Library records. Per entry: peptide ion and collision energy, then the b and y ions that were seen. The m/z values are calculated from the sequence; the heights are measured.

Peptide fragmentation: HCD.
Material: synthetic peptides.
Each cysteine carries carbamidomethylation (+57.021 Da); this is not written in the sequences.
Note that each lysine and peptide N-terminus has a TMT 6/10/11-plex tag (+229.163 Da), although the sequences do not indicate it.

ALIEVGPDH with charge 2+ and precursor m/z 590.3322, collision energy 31
156.077 (100%) <y1>
271.104 (8%) <y2>
301.207 (10%) <b1>
368.156 (22%) <y3>
414.291 (20%) <b2>
425.178 (44%) <y4>
524.246 (14%) <y5>
527.375 (25%) <b3>
653.289 (4%) <y6>
656.418 (69%) <b4>
755.486 (32%) <b5>
812.508 (26%) <b6>
1024.588 (19%) <b8>

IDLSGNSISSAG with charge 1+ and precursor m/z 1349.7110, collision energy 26
343.254 (15%) <b1>
458.281 (43%) <b2>
571.365 (30%) <b3>
658.397 (28%) <b4>
715.419 (16%) <b5>
829.462 (37%) <b6>
892.437 (3%) <y10>
916.494 (61%) <b7>
1007.464 (5%) <y11>
1029.578 (100%) <b8>
1116.610 (57%) <b9>
1203.642 (46%) <b10>
1274.679 (75%) <b11>

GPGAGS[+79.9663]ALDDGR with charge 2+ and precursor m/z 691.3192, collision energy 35
175.119 (27%) <y1>
232.140 (100%) <y2>
287.192 (21%) <b1>
347.167 (43%) <y3>
441.266 (5%) <b3>
462.194 (5%) <y4>
512.303 (10%) <b4>
569.324 (6%) <b5>
575.278 (4%) <y5>
646.315 (12%) <y6>
1035.471 (2%) <b9>

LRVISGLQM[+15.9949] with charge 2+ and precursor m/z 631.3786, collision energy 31
166.053 (27%) <y1>
294.112 (11%) <y2>
343.254 (3%) <b1>
356.258 (3%) <b4^2>
399.774 (3%) <b5^2>
407.196 (1%) <y3>
428.284 (4%) <b6^2>
464.217 (1%) <y4>
484.826 (15%) <b7^2>
499.355 (2%) <b2>
548.856 (100%) <b8^2>
551.249 (4%) <y5>
598.424 (2%) <b3>
711.508 (7%) <b4>
798.540 (3%) <b5>
855.561 (6%) <b6>
968.645 (21%) <b7>
1096.704 (14%) <b8>